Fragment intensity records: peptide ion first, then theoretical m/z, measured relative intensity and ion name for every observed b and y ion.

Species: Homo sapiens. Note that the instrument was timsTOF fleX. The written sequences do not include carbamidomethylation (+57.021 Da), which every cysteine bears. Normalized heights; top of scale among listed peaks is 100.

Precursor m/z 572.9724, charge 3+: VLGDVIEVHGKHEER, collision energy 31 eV
<peaks>
• 698.36 : 48 (y5)
• 724.37 : 60 (y12^2)
• 892.44 : 28 (y7)
• 991.51 : 100 (y8)
• 1233.63 : 55 (y10)
</peaks>

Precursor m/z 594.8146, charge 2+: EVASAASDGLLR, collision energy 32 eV
<peaks>
• 458.22 : 100 (b5)
• 660.37 : 40 (y6)
• 731.32 : 49 (b8)
• 788.34 : 44 (b9)
• 802.44 : 12 (y8)
• 889.47 : 60 (y9)
• 901.43 : 36 (b10)
• 960.51 : 63 (y10)
• 1059.58 : 64 (y11)
</peaks>

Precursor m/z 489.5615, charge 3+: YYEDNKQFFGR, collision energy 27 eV
<peaks>
• 456.18 : 29 (b3)
• 571.20 : 100 (b4)
• 896.47 : 7 (y7)
• 941.40 : 33 (b7)
• 1011.50 : 41 (y8)
• 1088.47 : 15 (b8)
</peaks>

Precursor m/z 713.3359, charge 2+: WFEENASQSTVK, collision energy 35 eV
<peaks>
• 592.24 : 58 (b4)
• 706.28 : 49 (b5)
• 834.43 : 45 (y8)
• 864.35 : 24 (b7)
• 963.47 : 100 (y9)
• 992.41 : 34 (b8)
• 1092.52 : 47 (y10)
</peaks>

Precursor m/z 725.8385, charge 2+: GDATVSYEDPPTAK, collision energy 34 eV
<peaks>
• 694.30 : 97 (b7)
• 920.44 : 54 (y8)
• 938.37 : 41 (b9)
• 1007.47 : 100 (y9)
• 1106.54 : 16 (y10)
• 1207.58 : 16 (y11)
</peaks>

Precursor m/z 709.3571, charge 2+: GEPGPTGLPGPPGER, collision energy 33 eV
<peaks>
• 709.35 : 100 (b8)
• 822.45 : 63 (y8)
• 863.43 : 75 (b10)
• 879.47 : 73 (y9)
• 980.52 : 18 (y10)
• 1077.57 : 68 (y11)
• 1134.59 : 55 (y12)
</peaks>

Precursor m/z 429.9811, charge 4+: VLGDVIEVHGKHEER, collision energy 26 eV
<peaks>
• 570.26 : 64 (y4)
• 574.33 : 100 (b11^2)
• 617.32 : 59 (y10^2)
• 724.37 : 86 (y12^2)
• 892.44 : 82 (y7)
• 991.51 : 27 (y8)
</peaks>

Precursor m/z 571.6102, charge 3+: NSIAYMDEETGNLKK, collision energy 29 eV
<peaks>
• 664.31 : 81 (y11^2)
• 918.49 : 19 (y8)
• 1033.52 : 100 (y9)
• 1053.42 : 41 (b9)
• 1164.56 : 24 (y10)
</peaks>

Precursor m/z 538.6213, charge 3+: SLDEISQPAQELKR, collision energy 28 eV
<peaks>
• 720.37 : 52 (b13^2)
• 773.37 : 8 (b7)
• 841.49 : 31 (y7)
• 969.55 : 34 (y8)
• 1056.58 : 100 (y9)
</peaks>